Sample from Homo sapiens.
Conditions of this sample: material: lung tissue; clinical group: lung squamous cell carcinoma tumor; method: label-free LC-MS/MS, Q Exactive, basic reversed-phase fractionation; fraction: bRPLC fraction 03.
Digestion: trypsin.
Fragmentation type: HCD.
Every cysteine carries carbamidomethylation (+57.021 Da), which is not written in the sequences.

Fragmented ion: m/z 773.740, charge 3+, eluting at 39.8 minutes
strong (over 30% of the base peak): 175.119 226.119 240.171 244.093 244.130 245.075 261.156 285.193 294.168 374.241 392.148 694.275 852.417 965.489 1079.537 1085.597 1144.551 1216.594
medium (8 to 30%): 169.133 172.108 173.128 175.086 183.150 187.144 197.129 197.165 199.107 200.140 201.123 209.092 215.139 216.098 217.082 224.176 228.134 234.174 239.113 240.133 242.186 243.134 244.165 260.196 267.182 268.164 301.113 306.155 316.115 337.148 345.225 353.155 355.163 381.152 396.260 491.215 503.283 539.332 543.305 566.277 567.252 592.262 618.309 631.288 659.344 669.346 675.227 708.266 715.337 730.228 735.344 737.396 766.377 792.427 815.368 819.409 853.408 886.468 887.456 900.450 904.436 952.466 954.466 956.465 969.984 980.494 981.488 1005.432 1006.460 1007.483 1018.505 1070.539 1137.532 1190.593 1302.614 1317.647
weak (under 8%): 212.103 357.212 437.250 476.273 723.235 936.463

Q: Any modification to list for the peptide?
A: Yes. Modification entry: carbamylation on the N-terminus.

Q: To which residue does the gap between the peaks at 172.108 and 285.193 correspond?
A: gap=113.085; residue=leucine or isoleucine (L/I); residue mass=113.084

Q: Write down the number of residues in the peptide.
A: Residue count: 19.

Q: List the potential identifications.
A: [Carbamyl]-KIKVDEFVTHNLSFDEINK
Match probability: 0.99

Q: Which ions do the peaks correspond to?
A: 172.108 b1 | 244.130 y2-NH3 | 261.156 y2 | 267.182 b2-H2O | 268.164 b2-NH3 | 285.193 b2 | 353.155 int(THN) | 357.212 y3-NH3 | 374.241 y3 | 392.148 int(DEF) | 396.260 b3-NH3 | 491.215 int(VDEF) | 503.283 y4 | 543.305 b9-H2O^2+ | 618.309 y5 | 669.346 b11-NH3^2+ | 852.417 y7 | 886.468 b7-NH3 | 900.450 b15-NH3^2+ | 904.436 y15^2+ | 965.489 y8 | 1079.537 y9 | 1085.597 b9-H2O | 1216.594 y10 | 1317.647 y11

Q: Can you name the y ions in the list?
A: y2, y3, y4, y5, y7, y8, y9, y10, y11 and y15.

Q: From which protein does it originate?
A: Alcohol dehydrogenase class-3 (ADH5, P11766), residues 339 to 357.

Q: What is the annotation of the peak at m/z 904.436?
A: Ion: y15^2+. m/z: 904.436. Corresponds to the last 15 residues (DEFVTHNLSFDEINK), charge 2+.

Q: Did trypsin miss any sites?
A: Missed cleavages: 2; C-terminal to K1 and K3.